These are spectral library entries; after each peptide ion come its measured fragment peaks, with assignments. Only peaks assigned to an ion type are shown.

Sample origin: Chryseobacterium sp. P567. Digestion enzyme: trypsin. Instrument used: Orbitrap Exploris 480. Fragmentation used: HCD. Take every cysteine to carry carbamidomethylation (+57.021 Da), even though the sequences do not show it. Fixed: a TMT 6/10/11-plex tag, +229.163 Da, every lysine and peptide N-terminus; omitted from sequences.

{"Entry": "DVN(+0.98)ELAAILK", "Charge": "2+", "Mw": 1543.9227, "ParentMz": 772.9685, "x": [230.170, 256.166, 345.197, 358.160, 376.275, 385.208, 416.270, 429.198, 444.265, 489.359, 541.282, 559.292, 602.443, 660.339, 673.480, 688.334, 744.516, 763.962, 801.417, 844.457, 857.600, 872.452, 915.493, 943.491, 968.631, 986.643, 1028.578, 1056.573, 1084.642, 1101.670, 1141.671, 1169.660, 1200.739], "int": [37, 1, 41, 1, 34, 2, 16, 2, 23, 29, 1, 100, 15, 3, 17, 21, 14, 10, 12, 2, 12, 16, 2, 23, 5, 55, 2, 18, 2, 25, 1, 10, 10], "ann": ["cleaved tag", "int. LAA", "b_1", "int. N(+0.98)EL", "y_1", "int. ELAA", "a_2", "int. N(+0.98)ELA", "b_2", "y_2", "b_3-18", "b_3", "y_3", "a_4", "y_4", "b_4", "y_5", "p-18^2", "b_5", "a_6", "y_6", "b_6", "a_7", "b_7", "y_7-18", "y_7", "a_8", "b_8", "y_8-17", "y_8", "a_9", "b_9", "y_9"]}
Conf.: firm, 99%